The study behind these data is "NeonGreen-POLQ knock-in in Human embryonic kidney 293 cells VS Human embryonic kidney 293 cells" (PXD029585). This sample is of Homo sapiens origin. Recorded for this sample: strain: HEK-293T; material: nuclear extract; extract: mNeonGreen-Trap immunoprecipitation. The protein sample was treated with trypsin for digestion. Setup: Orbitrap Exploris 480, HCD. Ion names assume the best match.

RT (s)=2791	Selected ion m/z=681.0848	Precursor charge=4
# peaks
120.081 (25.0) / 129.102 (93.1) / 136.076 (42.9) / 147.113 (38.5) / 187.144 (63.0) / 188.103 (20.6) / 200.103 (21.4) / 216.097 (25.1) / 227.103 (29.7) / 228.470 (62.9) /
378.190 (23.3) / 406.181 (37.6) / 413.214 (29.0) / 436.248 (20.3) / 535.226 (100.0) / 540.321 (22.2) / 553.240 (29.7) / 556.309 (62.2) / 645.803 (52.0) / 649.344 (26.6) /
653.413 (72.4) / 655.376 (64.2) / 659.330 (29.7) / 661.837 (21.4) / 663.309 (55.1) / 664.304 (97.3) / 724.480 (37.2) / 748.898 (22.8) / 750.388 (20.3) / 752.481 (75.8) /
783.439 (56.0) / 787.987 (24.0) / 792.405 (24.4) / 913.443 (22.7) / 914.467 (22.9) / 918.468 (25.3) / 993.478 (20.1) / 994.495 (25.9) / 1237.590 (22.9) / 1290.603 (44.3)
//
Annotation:
* 147.113 = y1
* 792.405 = y7
* 661.837 = y12(2+)
* 556.309 = b5
* 655.376 = b6
* 783.439 = b7
* 914.467 = b8
* 129.102 = y1-H2O
Putative IDs: {"KENALVQMADGNQAQLAM(ox)SHLNGHK": "75%", "KENALVQM(ox)ADGNQAQLAMSHLNGHK": "15%"}
Protein: Polypyrimidine tract-binding protein 1 (PTBP1, P26599) | Species: Homo sapiens | Observed mass: 2720.310 Da